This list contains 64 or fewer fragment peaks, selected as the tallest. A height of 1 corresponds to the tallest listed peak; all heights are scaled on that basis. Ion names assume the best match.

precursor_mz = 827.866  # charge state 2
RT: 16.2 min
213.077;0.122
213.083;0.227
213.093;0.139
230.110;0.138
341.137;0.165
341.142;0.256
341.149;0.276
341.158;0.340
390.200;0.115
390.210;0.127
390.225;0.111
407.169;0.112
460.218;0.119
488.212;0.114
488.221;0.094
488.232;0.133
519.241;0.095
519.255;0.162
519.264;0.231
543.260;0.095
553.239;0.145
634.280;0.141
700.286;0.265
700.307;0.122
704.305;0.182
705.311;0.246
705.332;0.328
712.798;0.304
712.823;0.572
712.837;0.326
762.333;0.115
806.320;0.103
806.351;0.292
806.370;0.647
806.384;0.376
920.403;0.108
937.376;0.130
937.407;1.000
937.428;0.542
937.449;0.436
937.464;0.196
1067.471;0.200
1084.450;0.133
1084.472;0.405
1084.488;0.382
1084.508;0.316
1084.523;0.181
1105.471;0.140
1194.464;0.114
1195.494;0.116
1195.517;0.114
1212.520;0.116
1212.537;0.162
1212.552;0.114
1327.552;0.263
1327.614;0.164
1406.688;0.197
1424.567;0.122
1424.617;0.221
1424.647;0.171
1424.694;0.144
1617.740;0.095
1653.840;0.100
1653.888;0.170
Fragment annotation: 390.210 = y3, 519.255 = y4, 634.280 = y5, 705.311 = y6, 806.370 = y7, 937.407 = y8, 1084.472 = y9, 1212.537 = y10, 1327.552 = y11, 1424.617 = y12, 712.798 = y12²⁺, 1195.494 = y10-NH3, 704.305 = y12-NH3²⁺, 213.083 = b2-H2O, 700.286 = b6-H2O, 341.149 = internal PDQ, 407.169 = internal QFM, 488.212 = internal PDQF
Proposed peptide: ETPDQFMTADETRN
Match confidence: very strong
PTMs: none
Molecular formula: C67H103N19O28S
Calculated monoisotopic mass: 1653.6941 Da
Backbone bonds with an ion: 10 of 13
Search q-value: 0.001
From protein: CD44 antigen (CD44, P16070)
Residues: 719-732
Protein's organism: Homo sapiens
Measured neutral mass: 1653.717 Da
Order not shown by the fragments: E1-T2, T12-N14

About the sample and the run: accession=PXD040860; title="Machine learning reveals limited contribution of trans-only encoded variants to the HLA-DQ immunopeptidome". Origin (species): Homo sapiens. Sample conditions: run type: fraction series; strain: IHW09075; material: HLA-homozygous B lymphoblastoid cells; medium: RPMI with 15% fetal bovine serum and sodium pyruvate; extract: HLA-DQ-bound peptides (SPVL3 antibody affinity eluate); fraction: RP-HPLC fraction 19. The experiment did not involve protease digestion of the sample. Acquisition was done on TripleTOF 5600.